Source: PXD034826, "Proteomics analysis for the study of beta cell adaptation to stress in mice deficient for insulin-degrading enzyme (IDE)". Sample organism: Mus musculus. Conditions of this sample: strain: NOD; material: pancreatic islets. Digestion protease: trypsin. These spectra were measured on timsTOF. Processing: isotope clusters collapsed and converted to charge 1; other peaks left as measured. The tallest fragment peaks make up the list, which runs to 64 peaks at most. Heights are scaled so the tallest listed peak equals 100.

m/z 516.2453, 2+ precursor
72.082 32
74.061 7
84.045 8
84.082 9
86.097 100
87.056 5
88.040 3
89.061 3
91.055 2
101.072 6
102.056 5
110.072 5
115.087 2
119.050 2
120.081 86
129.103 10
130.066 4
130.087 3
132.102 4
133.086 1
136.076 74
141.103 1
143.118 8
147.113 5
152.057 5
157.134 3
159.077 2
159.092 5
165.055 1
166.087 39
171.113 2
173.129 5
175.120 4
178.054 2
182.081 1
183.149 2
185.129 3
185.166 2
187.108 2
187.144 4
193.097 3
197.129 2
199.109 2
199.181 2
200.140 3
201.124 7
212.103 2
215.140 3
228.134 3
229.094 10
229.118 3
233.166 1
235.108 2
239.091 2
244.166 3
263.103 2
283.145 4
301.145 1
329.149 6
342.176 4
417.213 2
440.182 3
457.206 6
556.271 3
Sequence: NNIDVFYF
Est. probability: 0.95
Alternatives: none in contention
Elemental formula: C50H66N10O14; Precursor error: +0.0 ppm; Backbone bonds with an ion: 6 of 7; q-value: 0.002; Observed mass: 1030.476 Da
Peak assignments:
166.09: y1 +F
329.15: y2 +Y
229.09: b2 +NN
342.18: b3 +I
457.21: b4 +D
556.27: b5 +V
440.18: b4-NH3
87.06: a1
200.14: internal NI-CO
201.12: internal ID-CO
228.13: internal NI
229.12: internal ID
72.08: immonium V
86.10: immonium L/I
88.04: immonium D
120.08: immonium F
136.08: immonium Y